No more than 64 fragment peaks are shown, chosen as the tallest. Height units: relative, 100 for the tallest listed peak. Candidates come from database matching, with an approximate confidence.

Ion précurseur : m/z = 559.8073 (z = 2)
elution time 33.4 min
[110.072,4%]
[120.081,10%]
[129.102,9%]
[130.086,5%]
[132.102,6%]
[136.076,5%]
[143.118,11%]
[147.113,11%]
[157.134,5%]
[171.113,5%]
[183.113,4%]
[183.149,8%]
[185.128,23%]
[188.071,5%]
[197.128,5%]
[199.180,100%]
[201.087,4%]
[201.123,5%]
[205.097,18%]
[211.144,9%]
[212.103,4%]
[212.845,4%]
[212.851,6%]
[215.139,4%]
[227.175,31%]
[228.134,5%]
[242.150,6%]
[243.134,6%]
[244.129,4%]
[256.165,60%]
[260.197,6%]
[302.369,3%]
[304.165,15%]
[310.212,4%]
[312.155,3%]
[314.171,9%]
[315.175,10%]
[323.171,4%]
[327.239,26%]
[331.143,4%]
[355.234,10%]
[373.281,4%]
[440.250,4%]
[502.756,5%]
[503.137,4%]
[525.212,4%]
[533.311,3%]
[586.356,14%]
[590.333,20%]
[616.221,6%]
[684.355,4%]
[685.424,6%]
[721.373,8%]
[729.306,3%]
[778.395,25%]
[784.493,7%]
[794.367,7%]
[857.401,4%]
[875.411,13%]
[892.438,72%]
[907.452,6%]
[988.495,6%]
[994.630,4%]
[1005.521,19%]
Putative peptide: ILNGMGC(+57.02)LLK (confidence 99%)
PTMs: carbamidomethylation on C7
Formula: C48H87N13O13S2
Theoretical neutral mass: 1117.5988 Da
Precursor mass error: +1.1 ppm
Intensity explained: 48%
Bonds covered: 9 of 9
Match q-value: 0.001
Precursor neutral mass: 1117.600 Da
Peak annotations: y1-H2O (129.10) | y1-NH3 (130.09) | y1 (147.11) | a2 (199.18) | b2 (227.18) | internal LN (228.13) | y2 (260.20) | internal GC(+57.02)L (331.14) | y3 (373.28) | y4 (533.31) | y5 (590.33) | y6 (721.37) | b7-NH3 (729.31) | y7 (778.40) | y8-NH3 (875.41) | y8 (892.44) | y9-NH3 (988.50) | y9 (1005.52)

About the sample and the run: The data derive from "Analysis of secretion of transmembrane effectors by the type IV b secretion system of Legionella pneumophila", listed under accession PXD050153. The analysed material came from Legionella pneumophila. enzyme=trypsin. MS instrument: Q Exactive | fragmentation: HCD.